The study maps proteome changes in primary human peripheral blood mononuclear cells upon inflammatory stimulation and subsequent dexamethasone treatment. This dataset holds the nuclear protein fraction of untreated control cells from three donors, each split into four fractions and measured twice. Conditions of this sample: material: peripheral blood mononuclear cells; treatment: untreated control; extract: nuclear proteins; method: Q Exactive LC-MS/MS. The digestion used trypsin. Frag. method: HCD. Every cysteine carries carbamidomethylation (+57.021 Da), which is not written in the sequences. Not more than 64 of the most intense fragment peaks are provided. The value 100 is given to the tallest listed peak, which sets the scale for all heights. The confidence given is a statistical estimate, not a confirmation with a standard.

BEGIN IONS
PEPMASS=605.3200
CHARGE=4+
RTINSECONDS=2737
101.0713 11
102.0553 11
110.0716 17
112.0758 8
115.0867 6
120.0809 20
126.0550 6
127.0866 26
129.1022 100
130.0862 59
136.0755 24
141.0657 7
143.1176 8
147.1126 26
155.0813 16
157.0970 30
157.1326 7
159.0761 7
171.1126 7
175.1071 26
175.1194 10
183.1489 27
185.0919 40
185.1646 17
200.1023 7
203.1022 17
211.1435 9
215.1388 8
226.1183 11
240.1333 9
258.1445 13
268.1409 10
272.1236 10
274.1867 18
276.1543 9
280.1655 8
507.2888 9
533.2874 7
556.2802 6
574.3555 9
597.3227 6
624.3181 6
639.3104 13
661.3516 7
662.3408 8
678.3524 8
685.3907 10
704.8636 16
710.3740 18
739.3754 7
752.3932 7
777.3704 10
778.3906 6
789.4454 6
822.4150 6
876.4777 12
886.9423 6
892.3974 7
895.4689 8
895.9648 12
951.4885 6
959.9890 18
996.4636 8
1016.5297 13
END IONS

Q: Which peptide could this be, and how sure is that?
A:
#1 TTSPLEEEEREIKSSQGLKEK (90%)

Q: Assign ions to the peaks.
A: {"101.07": "imm(Q)", "102.06": "imm(E)", "129.10": "y1-H2O+", "130.09": "y1-NH3+", "147.11": "y1+", "175.11": "a2+", "185.09": "b2-H2O+", "203.10": "b2+", "258.14": "y2-H2O+", "272.12": "b3-H2O+", "276.15": "y2+", "574.36": "y5+", "685.39": "y6-NH3+", "710.37": "y18+++", "789.45": "y7+", "876.48": "y8+", "895.47": "y15++", "895.96": "y15++ iso1", "959.99": "y16++", "1016.53": "y17++"}

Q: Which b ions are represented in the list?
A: b2.